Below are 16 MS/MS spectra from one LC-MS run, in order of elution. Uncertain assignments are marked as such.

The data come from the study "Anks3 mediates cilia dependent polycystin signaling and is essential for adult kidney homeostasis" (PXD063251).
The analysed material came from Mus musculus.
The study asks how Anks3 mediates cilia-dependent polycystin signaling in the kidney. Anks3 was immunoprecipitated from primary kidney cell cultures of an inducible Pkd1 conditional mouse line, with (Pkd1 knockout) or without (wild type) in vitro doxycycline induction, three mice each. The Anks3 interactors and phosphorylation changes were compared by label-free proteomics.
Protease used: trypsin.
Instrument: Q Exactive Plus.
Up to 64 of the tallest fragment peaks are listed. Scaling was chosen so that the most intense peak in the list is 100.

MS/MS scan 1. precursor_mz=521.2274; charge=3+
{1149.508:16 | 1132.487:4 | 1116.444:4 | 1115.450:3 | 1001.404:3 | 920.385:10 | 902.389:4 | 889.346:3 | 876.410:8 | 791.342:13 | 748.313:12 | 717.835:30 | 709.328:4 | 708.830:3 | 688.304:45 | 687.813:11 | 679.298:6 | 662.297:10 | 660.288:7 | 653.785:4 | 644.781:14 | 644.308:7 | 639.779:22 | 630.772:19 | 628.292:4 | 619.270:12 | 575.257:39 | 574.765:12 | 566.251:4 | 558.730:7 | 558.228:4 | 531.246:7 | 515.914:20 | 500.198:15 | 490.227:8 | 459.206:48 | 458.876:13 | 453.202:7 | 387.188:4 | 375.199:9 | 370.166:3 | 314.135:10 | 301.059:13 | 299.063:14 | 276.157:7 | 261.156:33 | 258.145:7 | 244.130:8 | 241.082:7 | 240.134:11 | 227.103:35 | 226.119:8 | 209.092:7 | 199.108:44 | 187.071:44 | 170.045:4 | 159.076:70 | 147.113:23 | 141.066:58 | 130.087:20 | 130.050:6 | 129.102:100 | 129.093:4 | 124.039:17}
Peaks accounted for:
m/z 129.102: y1-H2O
m/z 130.087: y1-NH3
m/z 147.113: y1
m/z 159.076: a2
m/z 187.071: b2
m/z 199.108: int EP-CO
m/z 209.092: int EP-H2O
m/z 227.103: int EP
m/z 240.134: int EK-H2O
m/z 244.130: y2-NH3
m/z 258.145: int EK
m/z 261.156: y2
m/z 314.135: int PES
m/z 375.199: y3
m/z 387.188: int EKE
m/z 459.206: y12+++
m/z 490.227: y4
m/z 500.198: b5
m/z 566.251: y10-H2O++
m/z 575.257: y10++
m/z 619.270: y5
m/z 628.292: int PESGEK
m/z 630.772: y11-H2O++
m/z 639.779: y11++
m/z 679.298: y12-H2O++
m/z 688.304: y12++
m/z 748.313: y6
m/z 876.410: y7
m/z 1132.487: y10-NH3
m/z 1149.508: y10
Peptide: GEPESGEKEEN[Deamidated]NNK [probable]; GEPESGEKEENN[Deamidated]NK [unlikely]
The doubt is over which residue is modified.
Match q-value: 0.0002

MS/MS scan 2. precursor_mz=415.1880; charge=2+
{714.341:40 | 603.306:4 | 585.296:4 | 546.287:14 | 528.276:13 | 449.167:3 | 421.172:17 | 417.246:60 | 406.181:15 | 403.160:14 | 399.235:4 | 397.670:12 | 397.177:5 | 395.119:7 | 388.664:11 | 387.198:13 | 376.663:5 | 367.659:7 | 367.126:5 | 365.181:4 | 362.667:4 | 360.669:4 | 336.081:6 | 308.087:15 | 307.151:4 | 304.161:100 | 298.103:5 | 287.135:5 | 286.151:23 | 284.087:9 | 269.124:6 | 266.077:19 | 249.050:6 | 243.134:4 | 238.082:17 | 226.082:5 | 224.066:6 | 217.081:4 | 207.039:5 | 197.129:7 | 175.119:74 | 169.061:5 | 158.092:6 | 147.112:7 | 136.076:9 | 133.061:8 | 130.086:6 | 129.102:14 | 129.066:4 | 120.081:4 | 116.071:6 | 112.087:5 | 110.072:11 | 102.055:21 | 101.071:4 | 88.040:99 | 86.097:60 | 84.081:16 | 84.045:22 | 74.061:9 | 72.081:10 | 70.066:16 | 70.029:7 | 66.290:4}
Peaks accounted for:
m/z 84.045: immonium E-H2O
m/z 86.097: immonium L/I
m/z 88.040: a1
m/z 102.055: immonium E
m/z 112.087: immonium R-NH3
m/z 158.092: y1-NH3
m/z 169.061: int Q[Ammonia-loss]G
m/z 175.119: y1
m/z 243.134: int EL
m/z 266.077: b3-H2O
m/z 284.087: b3
m/z 286.151: y2-H2O
m/z 287.135: y2-NH3
m/z 298.103: int Q[Ammonia-loss]GE
m/z 304.161: y2
m/z 395.119: b4-H2O
m/z 399.235: y3-H2O
m/z 406.181: prec-H2O++
m/z 417.246: y3
m/z 528.276: y4-H2O
m/z 546.287: y4
m/z 585.296: y5-H2O
m/z 603.306: y5
m/z 714.341: y6
Peptide: DQ[Ammonia-loss]GELER [likely]

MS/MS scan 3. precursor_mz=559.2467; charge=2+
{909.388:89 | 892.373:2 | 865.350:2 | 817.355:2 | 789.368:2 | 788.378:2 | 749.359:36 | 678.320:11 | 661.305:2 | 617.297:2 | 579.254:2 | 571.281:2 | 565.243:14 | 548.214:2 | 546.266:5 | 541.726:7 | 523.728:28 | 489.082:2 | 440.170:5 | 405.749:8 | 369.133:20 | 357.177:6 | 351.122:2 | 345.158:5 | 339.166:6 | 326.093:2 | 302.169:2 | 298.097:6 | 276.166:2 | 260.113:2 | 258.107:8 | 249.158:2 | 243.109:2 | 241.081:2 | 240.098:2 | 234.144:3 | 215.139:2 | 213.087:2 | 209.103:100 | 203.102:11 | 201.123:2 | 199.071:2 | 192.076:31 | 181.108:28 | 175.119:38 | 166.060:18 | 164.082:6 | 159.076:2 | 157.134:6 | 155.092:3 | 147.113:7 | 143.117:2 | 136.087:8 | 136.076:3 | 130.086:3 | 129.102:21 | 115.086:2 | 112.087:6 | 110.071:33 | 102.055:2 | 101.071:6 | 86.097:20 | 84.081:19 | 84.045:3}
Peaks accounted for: none made
Peptide: not identified

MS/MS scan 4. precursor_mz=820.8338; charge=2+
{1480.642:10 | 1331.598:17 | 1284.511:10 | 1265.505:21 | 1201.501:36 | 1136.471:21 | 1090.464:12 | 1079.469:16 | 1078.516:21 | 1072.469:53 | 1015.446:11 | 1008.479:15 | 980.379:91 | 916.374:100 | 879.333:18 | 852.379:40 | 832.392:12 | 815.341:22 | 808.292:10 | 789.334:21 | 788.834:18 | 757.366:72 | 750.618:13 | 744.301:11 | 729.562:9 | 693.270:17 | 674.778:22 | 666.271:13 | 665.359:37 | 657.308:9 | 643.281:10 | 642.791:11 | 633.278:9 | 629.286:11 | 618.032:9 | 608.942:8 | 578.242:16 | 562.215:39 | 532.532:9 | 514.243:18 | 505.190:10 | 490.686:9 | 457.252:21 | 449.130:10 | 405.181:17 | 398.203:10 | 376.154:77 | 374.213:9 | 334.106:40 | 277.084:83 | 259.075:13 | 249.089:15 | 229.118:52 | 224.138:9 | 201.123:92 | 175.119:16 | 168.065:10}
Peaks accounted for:
m/z 201.123: a2
m/z 229.118: b2
m/z 334.106: int M[Oxidation]EG
m/z 376.154: b3
m/z 490.686: y8++
m/z 505.190: b4
m/z 562.215: b5
m/z 578.242: y4
m/z 643.281: b6-H2O
m/z 666.271: b12++
m/z 693.270: y5
m/z 788.834: prec-CH4SO++
m/z 789.334: prec-CH4SO++ isotope
m/z 808.292: y6
m/z 879.333: y7
m/z 980.379: y8
m/z 1136.471: y10
m/z 1265.505: y11
Peptide: DIM[Oxidation]EGVTADDHMM[Dioxidation]K [possible]; DIM[Oxidation]EGVTADDHM[Dioxidation]MK [unlikely]
The doubt is over which residue is modified.

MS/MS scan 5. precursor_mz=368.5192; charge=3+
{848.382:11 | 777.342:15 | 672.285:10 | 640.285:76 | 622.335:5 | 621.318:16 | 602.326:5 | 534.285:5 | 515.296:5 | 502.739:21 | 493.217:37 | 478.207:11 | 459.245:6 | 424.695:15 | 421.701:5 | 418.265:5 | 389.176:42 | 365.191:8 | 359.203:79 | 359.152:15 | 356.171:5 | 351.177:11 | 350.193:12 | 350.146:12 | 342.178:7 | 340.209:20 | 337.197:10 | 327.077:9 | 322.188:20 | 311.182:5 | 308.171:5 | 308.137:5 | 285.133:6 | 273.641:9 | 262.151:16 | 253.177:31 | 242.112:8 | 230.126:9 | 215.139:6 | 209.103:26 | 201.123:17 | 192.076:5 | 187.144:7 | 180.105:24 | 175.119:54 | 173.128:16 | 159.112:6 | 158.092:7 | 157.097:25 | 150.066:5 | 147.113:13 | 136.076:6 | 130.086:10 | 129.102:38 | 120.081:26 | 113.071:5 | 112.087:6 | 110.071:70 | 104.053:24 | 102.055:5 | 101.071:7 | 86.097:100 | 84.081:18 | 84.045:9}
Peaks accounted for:
m/z 110.071: immonium H
m/z 112.087: immonium R-NH3
m/z 120.081: immonium F
m/z 129.102: a2
m/z 157.097: b2
m/z 158.092: y1-NH3
m/z 175.119: y1
m/z 308.171: int VAH
m/z 356.171: int AHF
m/z 365.191: int GVAH
m/z 389.176: y6++
m/z 424.695: y7++
m/z 493.217: y4
m/z 502.739: y9++
m/z 640.285: y5
m/z 777.342: y6
m/z 848.382: y7
Peptide: VGVAHFGSC[Propionamide]R [likely]

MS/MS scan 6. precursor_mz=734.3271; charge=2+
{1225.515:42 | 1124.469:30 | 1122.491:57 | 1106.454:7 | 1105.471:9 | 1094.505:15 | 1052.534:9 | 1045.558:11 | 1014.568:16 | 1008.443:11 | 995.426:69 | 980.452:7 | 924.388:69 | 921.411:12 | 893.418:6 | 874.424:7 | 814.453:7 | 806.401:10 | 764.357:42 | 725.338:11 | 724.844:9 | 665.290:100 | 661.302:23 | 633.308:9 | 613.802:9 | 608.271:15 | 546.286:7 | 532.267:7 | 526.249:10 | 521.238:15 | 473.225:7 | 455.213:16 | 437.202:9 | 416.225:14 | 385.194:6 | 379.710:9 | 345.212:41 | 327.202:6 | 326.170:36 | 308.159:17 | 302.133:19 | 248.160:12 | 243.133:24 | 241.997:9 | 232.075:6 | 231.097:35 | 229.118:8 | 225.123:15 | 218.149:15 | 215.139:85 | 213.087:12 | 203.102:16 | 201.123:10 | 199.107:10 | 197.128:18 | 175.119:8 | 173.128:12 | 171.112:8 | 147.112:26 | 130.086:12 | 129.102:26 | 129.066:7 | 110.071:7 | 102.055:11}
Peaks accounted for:
m/z 102.055: a1
m/z 129.102: y1-H2O
m/z 130.086: y1-NH3
m/z 147.112: y1
m/z 201.123: y2-NH3
m/z 203.102: int TE-CO
m/z 213.087: int TE-H2O
m/z 215.139: a2
m/z 218.149: y2
m/z 225.123: b2-H2O
m/z 231.097: int TE
m/z 232.075: int AC[Carbamidomethyl]
m/z 243.133: b2
m/z 302.133: int TEA
m/z 326.170: b3-H2O
m/z 455.213: b4-H2O
m/z 473.225: b4
m/z 521.238: y4
m/z 526.249: b5-H2O
m/z 608.271: y5
m/z 665.290: y6
m/z 764.357: y7
m/z 924.388: y8
m/z 995.426: y9
m/z 1106.454: y10-H2O
m/z 1124.469: y10
m/z 1225.515: y11
Peptide: EITEAC[Carbamidomethyl]VGSC[Propionamide]EAK [likely]

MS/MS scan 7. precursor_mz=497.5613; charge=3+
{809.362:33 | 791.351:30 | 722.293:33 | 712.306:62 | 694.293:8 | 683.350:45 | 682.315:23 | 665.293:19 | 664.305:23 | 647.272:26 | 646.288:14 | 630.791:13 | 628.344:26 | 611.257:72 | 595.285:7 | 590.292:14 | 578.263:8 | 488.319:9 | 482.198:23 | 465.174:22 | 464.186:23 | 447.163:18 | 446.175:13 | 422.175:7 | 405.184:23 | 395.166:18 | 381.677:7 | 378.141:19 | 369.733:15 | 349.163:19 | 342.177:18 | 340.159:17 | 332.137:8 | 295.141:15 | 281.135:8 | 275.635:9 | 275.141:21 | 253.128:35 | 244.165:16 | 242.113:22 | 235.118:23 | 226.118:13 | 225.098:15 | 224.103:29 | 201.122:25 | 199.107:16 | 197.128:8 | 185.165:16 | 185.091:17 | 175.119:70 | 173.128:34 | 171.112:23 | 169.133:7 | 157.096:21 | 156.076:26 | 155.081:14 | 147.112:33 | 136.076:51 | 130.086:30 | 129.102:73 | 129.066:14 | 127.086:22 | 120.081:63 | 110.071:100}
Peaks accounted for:
m/z 110.071: immonium H
m/z 120.081: immonium F
m/z 157.096: int SP-CO
m/z 171.112: int PT-CO
m/z 173.128: int SI-CO
m/z 175.119: y1
m/z 185.091: int SP
m/z 199.107: int PT
m/z 201.122: int SI
m/z 225.098: int HS
m/z 332.137: y2-NH3
m/z 349.163: y2
m/z 378.141: b3-NH3
m/z 381.677: b7-NH3++
m/z 395.166: b3
m/z 405.184: y6++
m/z 464.186: b4-H2O
m/z 465.174: b4-NH3
m/z 482.198: b4
m/z 595.285: b5
m/z 611.257: y4
m/z 664.305: b6-H2O
m/z 665.293: b6-NH3
m/z 682.315: b6
m/z 694.293: y5-H2O
m/z 712.306: y5
m/z 791.351: y6-H2O
m/z 809.362: y6
Peptide: QEHSISPTDFC[Propionamide]R [probable]
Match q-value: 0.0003

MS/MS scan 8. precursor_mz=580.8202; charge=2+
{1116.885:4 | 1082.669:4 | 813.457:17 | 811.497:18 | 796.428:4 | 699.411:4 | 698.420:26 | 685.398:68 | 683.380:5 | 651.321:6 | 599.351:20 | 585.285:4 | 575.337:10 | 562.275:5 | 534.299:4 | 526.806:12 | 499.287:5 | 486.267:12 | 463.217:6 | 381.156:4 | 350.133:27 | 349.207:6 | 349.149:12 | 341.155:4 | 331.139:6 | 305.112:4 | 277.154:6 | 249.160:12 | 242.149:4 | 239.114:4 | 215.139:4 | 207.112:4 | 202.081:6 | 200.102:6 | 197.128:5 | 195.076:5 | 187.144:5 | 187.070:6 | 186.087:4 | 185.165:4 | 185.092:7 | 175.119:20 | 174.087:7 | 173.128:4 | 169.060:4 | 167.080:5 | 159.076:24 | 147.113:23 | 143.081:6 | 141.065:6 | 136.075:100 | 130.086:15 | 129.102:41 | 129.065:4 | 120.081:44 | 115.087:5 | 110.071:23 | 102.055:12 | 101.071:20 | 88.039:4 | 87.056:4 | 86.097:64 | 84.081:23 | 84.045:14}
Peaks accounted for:
m/z 84.081: immonium K-NH3
m/z 86.097: immonium L/I
m/z 88.039: a1
m/z 110.071: immonium H
m/z 129.102: y1-H2O
m/z 130.086: y1-NH3
m/z 136.075: immonium Y
m/z 147.113: y1
m/z 159.076: a2
m/z 169.060: b2-H2O
m/z 187.070: b2
m/z 239.114: int HT
m/z 249.160: int YL-CO
m/z 277.154: int YL
m/z 349.207: y3
m/z 350.133: b3
m/z 463.217: b4
m/z 486.267: y4
m/z 599.351: y5
m/z 698.420: y6
m/z 811.497: y7
Peptide: DAYLVLHTTK [confident]
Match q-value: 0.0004

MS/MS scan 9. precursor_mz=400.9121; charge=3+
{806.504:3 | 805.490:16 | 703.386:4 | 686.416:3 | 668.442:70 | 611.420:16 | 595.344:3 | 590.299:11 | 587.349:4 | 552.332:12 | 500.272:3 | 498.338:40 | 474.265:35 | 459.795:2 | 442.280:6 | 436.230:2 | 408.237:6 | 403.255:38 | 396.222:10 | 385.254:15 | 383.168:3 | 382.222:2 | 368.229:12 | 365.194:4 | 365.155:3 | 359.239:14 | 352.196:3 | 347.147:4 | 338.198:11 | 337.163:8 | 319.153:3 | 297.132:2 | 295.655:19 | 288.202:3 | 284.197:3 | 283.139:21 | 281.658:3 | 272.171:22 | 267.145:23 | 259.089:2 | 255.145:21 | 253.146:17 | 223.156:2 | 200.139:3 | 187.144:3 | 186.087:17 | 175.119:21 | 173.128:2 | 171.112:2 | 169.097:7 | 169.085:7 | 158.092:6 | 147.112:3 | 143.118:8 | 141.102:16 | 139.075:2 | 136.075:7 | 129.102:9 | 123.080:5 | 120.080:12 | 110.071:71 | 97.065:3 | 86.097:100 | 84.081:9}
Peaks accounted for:
m/z 86.097: immonium L/I
m/z 110.071: immonium H
m/z 141.102: a2
m/z 143.118: int GI-CO
m/z 158.092: y1-NH3
m/z 169.097: b2
m/z 171.112: int GI
m/z 175.119: y1
m/z 186.087: int AN
m/z 255.145: a3
m/z 267.145: b5++
m/z 272.171: y2
m/z 283.139: b3
m/z 284.197: int GII
m/z 295.655: b6++
m/z 352.196: b7++
m/z 365.194: int NLH
m/z 368.229: y3-NH3
m/z 385.254: y3
m/z 396.222: b4
m/z 403.255: y7++
m/z 436.230: int ANLH
m/z 459.795: y8++
m/z 498.338: y4
m/z 552.332: y10++
m/z 590.299: b6
m/z 611.420: y5
m/z 668.442: y6
m/z 703.386: b7
Peptide: PANLHGIILPR [confident]
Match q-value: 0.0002

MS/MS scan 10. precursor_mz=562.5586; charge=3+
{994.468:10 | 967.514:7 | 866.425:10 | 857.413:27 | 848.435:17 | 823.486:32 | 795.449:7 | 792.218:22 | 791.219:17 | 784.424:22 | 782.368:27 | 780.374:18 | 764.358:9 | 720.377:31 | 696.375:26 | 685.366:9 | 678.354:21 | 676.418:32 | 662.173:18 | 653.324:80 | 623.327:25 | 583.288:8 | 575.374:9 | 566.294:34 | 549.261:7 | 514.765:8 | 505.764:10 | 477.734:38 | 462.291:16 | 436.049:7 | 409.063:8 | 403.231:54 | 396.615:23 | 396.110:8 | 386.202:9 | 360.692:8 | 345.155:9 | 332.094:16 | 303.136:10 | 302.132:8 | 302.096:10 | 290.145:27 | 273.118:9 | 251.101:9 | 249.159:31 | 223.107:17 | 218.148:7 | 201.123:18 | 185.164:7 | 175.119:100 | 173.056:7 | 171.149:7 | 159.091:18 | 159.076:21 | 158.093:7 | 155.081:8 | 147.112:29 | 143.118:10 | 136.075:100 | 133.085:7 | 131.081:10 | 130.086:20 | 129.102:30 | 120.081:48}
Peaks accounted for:
m/z 136.075: immonium Y
m/z 158.093: y1-NH3
m/z 175.119: y1
m/z 273.118: y2-NH3
m/z 290.145: y2
m/z 386.202: y3-NH3
m/z 396.110: b6++
m/z 403.231: y3
m/z 549.261: y4-NH3
m/z 566.294: y4
m/z 653.324: y5
m/z 662.173: b5
m/z 764.358: y6-H2O
m/z 782.368: y6
m/z 791.219: b6
Peptide: DEHVQELESYIDR + an iron(III) ion in place of three protons (+52.911 Da) (site open) [probable]

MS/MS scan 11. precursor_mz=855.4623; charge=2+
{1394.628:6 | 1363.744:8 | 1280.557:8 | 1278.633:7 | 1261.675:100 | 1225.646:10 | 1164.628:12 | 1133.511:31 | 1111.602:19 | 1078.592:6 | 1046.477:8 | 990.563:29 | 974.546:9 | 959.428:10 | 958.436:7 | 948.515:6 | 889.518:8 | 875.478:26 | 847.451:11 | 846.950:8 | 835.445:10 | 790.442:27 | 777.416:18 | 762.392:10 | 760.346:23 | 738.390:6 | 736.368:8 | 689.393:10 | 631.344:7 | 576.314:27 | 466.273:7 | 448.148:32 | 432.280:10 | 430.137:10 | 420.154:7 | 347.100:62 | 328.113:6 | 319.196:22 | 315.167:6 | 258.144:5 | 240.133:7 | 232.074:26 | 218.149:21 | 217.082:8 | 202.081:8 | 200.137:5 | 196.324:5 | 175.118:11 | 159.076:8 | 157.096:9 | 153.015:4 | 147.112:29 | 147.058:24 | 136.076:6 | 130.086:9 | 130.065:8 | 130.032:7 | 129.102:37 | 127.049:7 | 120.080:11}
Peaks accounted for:
m/z 129.102: a2
m/z 130.086: y1-NH3
m/z 147.112: y1
m/z 157.096: b2
m/z 200.137: a3
m/z 218.149: y2
m/z 240.133: int VAS-H2O
m/z 258.144: int VAS
m/z 315.167: b4
m/z 319.196: y3
m/z 432.280: y4
m/z 736.368: b8
m/z 762.392: y7
m/z 777.416: y15++
m/z 835.445: b9
m/z 846.950: prec-NH3++
m/z 847.451: prec-NH3++ isotope
m/z 875.478: y8
m/z 948.515: b10
m/z 974.546: y9
m/z 1111.602: y10
m/z 1225.646: y11
m/z 1278.633: b13
Peptide: GVASGLNHVLTNDLTAK [confident]
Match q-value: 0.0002

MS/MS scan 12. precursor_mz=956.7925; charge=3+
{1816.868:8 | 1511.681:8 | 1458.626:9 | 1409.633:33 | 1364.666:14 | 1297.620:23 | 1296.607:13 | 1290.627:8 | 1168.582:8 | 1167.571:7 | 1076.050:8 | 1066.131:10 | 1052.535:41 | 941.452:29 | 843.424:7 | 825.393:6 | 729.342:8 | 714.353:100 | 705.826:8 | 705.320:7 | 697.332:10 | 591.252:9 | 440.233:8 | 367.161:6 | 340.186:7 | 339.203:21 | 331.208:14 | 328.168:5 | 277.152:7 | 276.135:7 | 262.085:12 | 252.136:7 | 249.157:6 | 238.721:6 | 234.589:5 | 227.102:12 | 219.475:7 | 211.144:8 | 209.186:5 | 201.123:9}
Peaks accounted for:
m/z 211.144: int PL
m/z 249.157: int LY-CO
m/z 262.085: b2
m/z 277.152: int LY
m/z 331.208: y3
m/z 339.203: int PLQ
m/z 591.252: b10++
m/z 697.332: y7-NH3
m/z 714.353: y7
m/z 729.342: b12++
m/z 825.393: y8-NH3
m/z 843.424: y15++
m/z 1052.535: y10
m/z 1167.571: y11
m/z 1168.582: y11 isotope
m/z 1296.607: y12
m/z 1297.620: y12 isotope
m/z 1816.868: y16
Peptide: NM[Oxidation]LDGYRPSMLYIEDPLQPGNDVGR selected as M+2 [probable]; NMLDGYRPSM[Oxidation]LYIEDPLQPGNDVGR selected as M+2 [unlikely]
The doubt is over which residue is modified.
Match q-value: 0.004

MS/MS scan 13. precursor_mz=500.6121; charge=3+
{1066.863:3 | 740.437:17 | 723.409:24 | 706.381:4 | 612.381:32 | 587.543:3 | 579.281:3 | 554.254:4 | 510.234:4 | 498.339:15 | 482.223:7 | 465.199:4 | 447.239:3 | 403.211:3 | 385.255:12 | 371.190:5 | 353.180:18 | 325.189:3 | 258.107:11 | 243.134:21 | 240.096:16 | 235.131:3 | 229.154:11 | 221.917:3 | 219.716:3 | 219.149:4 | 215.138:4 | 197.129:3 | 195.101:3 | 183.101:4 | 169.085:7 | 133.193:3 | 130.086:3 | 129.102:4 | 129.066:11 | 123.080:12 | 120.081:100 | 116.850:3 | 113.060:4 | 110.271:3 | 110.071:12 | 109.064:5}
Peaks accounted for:
m/z 120.081: immonium F
m/z 215.138: int LE-CO
m/z 229.154: y2
m/z 240.096: b2-H2O
m/z 243.134: int LE
m/z 258.107: b2
m/z 353.180: b3-H2O
m/z 371.190: b3
m/z 385.255: y3
m/z 482.223: b4-H2O
m/z 498.339: y4
m/z 612.381: y5
m/z 723.409: y6-NH3
m/z 740.437: y6
Peptide: EQLELFQNIRPL [confident]
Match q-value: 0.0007

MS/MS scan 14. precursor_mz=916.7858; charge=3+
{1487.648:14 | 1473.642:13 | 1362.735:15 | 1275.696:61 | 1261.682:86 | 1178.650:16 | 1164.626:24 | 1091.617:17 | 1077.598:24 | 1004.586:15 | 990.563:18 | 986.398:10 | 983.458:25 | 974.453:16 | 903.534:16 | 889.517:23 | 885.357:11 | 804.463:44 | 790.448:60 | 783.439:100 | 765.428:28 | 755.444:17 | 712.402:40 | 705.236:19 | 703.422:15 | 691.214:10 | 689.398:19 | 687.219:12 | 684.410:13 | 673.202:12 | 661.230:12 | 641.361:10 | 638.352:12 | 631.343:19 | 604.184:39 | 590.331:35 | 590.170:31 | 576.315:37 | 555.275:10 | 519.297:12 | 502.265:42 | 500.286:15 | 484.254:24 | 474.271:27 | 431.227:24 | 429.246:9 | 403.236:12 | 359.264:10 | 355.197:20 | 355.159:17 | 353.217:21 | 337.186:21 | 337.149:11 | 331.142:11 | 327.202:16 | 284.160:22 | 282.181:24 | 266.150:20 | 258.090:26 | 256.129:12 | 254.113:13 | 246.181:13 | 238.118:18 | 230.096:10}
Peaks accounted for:
m/z 230.096: int PC[Carbamidomethyl]-CO
m/z 238.118: b3-H2O
m/z 246.181: y2
m/z 256.129: b3
m/z 258.090: int PC[Carbamidomethyl]
m/z 266.150: int PSV-H2O
m/z 282.181: int PLA
m/z 284.160: int PSV
m/z 327.202: a4
m/z 331.142: int LGC[Carbamidomethyl]
m/z 337.186: b4-H2O
m/z 355.197: b4
m/z 359.264: y3
m/z 429.246: int FPLA
m/z 431.227: int PSVF
m/z 474.271: a5
m/z 484.254: b5-H2O
m/z 502.265: b5
m/z 519.297: y4
m/z 576.315: y5
m/z 604.184: int PC[Carbamidomethyl]C[Propionamide]GD
m/z 631.343: y12++
m/z 641.361: int PSVFPL
m/z 684.410: a7
m/z 689.398: y6
m/z 705.236: int PC[Carbamidomethyl]C[Propionamide]GDT
m/z 712.402: b7
m/z 755.444: a8
m/z 765.428: b8-H2O
m/z 783.439: b8
m/z 790.448: y7
m/z 889.517: y8
m/z 974.453: y18-H2O++
m/z 983.458: y18++
m/z 990.563: y9
m/z 1077.598: y10
m/z 1164.626: y11
m/z 1261.682: y12
m/z 1362.735: y13
Peptide: APSVFPLAPC[Carbamidomethyl]C[Propionamide]GDTPSSTVTLGC[Carbamidomethyl]LVK [likely]

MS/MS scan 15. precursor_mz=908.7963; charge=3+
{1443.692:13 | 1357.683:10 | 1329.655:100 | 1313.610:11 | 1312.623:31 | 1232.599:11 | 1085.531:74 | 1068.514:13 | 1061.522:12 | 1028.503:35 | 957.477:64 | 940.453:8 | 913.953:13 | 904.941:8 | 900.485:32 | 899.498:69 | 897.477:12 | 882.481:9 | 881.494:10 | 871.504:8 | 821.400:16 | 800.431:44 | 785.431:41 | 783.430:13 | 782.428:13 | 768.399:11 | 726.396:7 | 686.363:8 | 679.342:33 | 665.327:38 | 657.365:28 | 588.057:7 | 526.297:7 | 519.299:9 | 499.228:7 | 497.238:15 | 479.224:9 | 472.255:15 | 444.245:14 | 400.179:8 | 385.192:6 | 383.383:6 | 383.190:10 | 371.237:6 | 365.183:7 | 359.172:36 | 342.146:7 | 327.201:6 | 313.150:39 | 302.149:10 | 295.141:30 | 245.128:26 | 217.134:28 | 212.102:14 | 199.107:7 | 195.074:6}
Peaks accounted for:
m/z 195.074: b2-NH3
m/z 199.107: int PT
m/z 212.102: b2
m/z 217.134: int PF-CO
m/z 245.128: int PF
m/z 295.141: int PTN-H2O
m/z 302.149: int PFG
m/z 313.150: int PTN
m/z 327.201: int GLGV
m/z 342.146: b3-NH3
m/z 359.172: b3
m/z 383.190: int PSPT
m/z 400.179: int SPTN
m/z 444.245: y4
m/z 472.255: b4
m/z 497.238: int PSPTN
m/z 657.365: y6
m/z 665.327: y13++
m/z 768.399: y7-NH3
m/z 782.428: b8-H2O
m/z 783.430: b8-H2O isotope
m/z 785.431: y7
m/z 800.431: b8
m/z 821.400: y16++
m/z 871.504: a9
m/z 881.494: b9-H2O
m/z 882.481: b9-NH3
m/z 899.498: b9
m/z 904.941: y18-NH3++
m/z 940.453: y9-NH3
m/z 957.477: y9
m/z 1028.503: y10
m/z 1068.514: y11-NH3
m/z 1085.531: y11
m/z 1232.599: y12
m/z 1312.623: y13-NH3
m/z 1329.655: y13
m/z 1443.692: y14
Peptide: NPFLTGLGVPSPTNPFGAGDQGRPTLN [confident]
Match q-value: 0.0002

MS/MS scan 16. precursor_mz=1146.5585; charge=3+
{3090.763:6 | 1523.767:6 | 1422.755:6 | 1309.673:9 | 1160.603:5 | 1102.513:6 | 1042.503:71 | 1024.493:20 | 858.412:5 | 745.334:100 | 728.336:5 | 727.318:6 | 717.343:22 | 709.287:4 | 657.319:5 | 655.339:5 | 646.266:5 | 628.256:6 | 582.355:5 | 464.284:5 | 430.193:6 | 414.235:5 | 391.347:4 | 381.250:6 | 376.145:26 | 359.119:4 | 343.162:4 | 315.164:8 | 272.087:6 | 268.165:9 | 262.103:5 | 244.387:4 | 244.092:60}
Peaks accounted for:
m/z 244.092: y2-H2O
m/z 262.103: y2
m/z 268.165: int PLG
m/z 315.164: b3
m/z 343.162: int VNE
m/z 359.119: y3-NH3
m/z 376.145: y3
m/z 381.250: int LPLG
m/z 414.235: int SNLV
m/z 430.193: b4
m/z 628.256: b6-H2O
m/z 646.266: b6
m/z 655.339: b13++
m/z 717.343: a7
m/z 727.318: b7-H2O
m/z 745.334: b7
m/z 1024.493: b10-H2O
m/z 1042.503: b10
m/z 1309.673: b13
m/z 1422.755: b14
Peptide: KADDSEVPSLPLGLTGAFEDTSFASLSNLVNEN [probable]
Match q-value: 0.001